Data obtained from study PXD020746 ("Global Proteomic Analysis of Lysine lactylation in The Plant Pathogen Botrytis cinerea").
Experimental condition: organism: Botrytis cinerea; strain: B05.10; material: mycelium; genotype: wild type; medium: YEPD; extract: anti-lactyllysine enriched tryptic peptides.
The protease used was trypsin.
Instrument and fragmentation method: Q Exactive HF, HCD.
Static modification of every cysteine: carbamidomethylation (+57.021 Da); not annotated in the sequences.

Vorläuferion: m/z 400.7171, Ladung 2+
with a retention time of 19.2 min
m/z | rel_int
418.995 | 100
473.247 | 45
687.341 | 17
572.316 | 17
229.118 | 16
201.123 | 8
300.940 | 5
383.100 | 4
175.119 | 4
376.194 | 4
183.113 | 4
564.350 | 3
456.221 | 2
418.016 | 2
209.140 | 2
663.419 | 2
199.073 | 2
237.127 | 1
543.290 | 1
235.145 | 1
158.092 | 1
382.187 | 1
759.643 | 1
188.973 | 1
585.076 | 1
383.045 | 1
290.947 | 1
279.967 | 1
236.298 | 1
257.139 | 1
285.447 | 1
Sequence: IDVPNSR (98%)
Modified residues: none
Precursor error: +1.0 ppm
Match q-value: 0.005
Order taken from the database: N5-S6
Interpreted peaks:
473.247 y4
687.341 y6
572.316 y5
229.118 b2
201.123 a2
175.119 y1
376.194 y3
456.221 y4-NH3
237.127 y4²⁺
158.092 y1-NH3